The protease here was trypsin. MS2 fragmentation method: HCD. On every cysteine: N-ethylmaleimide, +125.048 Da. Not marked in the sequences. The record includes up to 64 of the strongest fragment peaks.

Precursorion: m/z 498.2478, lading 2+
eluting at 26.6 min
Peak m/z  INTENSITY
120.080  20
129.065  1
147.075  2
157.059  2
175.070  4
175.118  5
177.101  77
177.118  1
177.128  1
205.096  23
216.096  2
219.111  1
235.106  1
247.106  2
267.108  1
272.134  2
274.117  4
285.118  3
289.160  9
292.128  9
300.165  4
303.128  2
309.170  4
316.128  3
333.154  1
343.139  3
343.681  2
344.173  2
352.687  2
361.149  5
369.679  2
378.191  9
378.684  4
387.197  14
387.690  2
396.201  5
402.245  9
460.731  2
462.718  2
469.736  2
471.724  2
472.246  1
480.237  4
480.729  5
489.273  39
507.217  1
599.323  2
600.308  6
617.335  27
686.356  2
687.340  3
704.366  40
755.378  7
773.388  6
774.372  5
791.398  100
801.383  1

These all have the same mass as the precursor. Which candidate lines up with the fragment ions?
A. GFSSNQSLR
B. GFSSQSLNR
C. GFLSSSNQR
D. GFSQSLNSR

Best fit: B
Match counts for b and y ions: 10 for A, 14 for B, 5 for C and 10 for D.

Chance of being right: 99%
Annotation:
mz,ion
120.080,immonium F
147.075,int. SS-CO
157.059,int. SS-H2O
175.070,int. SS
175.118,y1
177.101,a2
205.096,b2
216.096,int. SQ
235.106,int. FS
272.134,y2-NH3
274.117,b3-H2O
285.118,int. SSQ-H2O
289.160,y2
292.128,b3
300.165,y5-H2O^2
303.128,int. SSQ
309.170,y5^2
343.681,y6-H2O^2
344.173,y6-NH3^2
352.687,y6^2
361.149,b4-H2O
387.197,y7-H2O^2
387.690,y7-NH3^2
396.201,y7^2
402.245,y3
460.731,y8-H2O^2
469.736,y8^2
472.246,y4-NH3
489.273,y4
507.217,b5
599.323,y5-H2O
600.308,y5-NH3
617.335,y5
686.356,y6-H2O
687.340,y6-NH3
704.366,y6
773.388,y7-H2O
774.372,y7-NH3
791.398,y7